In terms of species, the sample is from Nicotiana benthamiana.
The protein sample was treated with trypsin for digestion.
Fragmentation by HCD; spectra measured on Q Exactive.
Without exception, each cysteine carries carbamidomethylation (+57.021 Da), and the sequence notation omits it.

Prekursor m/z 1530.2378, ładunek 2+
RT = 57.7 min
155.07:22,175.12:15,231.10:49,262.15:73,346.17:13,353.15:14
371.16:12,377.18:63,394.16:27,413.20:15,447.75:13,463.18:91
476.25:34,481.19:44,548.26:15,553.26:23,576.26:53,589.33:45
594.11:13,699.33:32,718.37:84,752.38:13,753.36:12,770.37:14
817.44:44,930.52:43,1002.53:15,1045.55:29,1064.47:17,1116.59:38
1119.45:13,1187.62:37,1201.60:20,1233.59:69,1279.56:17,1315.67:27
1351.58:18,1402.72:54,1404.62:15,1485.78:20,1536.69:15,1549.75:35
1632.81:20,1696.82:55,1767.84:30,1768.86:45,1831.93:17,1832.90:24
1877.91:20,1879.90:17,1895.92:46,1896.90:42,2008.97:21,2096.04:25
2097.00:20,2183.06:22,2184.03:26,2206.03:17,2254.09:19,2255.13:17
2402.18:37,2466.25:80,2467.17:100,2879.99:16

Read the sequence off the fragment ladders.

Precursor (2+) at m/z 1530.2378: neutral mass 3058.461 Da.

The y-ion series, read from the C-terminus, with a start of 19.018 (water plus a proton):
y1 175.12: +156.10 = R
y2 262.15: +87.03 = S
y3 377.18: +115.03 = D
y4 476.25: +99.07 = V
y5 589.33: +113.08 = L/I
y6 718.37: +129.04 = E
y7 817.44: +99.07 = V
y8 930.52: +113.08 = L/I
y9 1045.55: +115.03 = D
y10 1116.59: +71.04 = A
y11 1187.62: +71.03 = A
y12 1315.67: +128.05 = Q
y13 1402.72: +87.05 = S
y14 1549.75: +147.03 = M(+15.99)
y15 1696.82: +147.07 = F
y16 1767.84: +71.02 = A
y17 1895.92: +128.08 = Q
y19 2096.04: +200.12 = a gap that could be L/I + S, or T + V
y20 2183.06: +87.02 = S
y21 2254.09: +71.03 = A
From the last y ion to the intact peptide (MH+): 805.38 = a gap, not read here

From a start of one proton (1.007), the b ions read from the N-terminal end:
b2 231.10: +230.09 = a gap that could be E + T, or M + V
b3 394.16: +163.06 = Y
b4 481.19: +87.03 = S

The complement of y 2254.09 lies 325.20 from b 481.19: a gap, not read here

Reading, N- to C-terminus: <230.09>YS<325.20>AS<200.12>QAFM(ox)SQAADLVELVDSR (unresolved stretches are given as masses). Leu and Ile weigh the same, so both are written L.

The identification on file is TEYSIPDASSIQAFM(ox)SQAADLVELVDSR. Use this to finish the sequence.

Gap 230.09 -> TE (230.090)
Gap 325.20 -> IPD (325.164)
Gap 200.12 -> SI (200.116)
Its calculated mass is 3058.444 Da, and the precursor gives 3058.461.

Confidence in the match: strong
Fragment assignments:
- 175.12: y1
- 231.10: b2
- 262.15: y2
- 371.16: internal-PDAS
- 377.18: y3
- 394.16: b3
- 413.20: internal-SIPD
- 463.18: b4-H2O
- 476.25: y4
- 481.19: b4
- 576.26: b5-H2O
- 589.33: y5
- 718.37: y6
- 817.44: y7
- 930.52: y8
- 1045.55: y9
- 1116.59: y10
- 1187.62: y11
- 1201.60: y23-CH4SO 2+
- 1233.59: y23 2+
- 1315.67: y12
- 1402.72: y13
- 1549.75: y14
- 1632.81: y15-CH4SO
- 1696.82: y15
- 1767.84: y16
- 1877.91: y17-H2O
- 1895.92: y17
- 2008.97: y18
- 2096.04: y19
- 2183.06: y20
- 2254.09: y21
- 2402.18: y23-CH4SO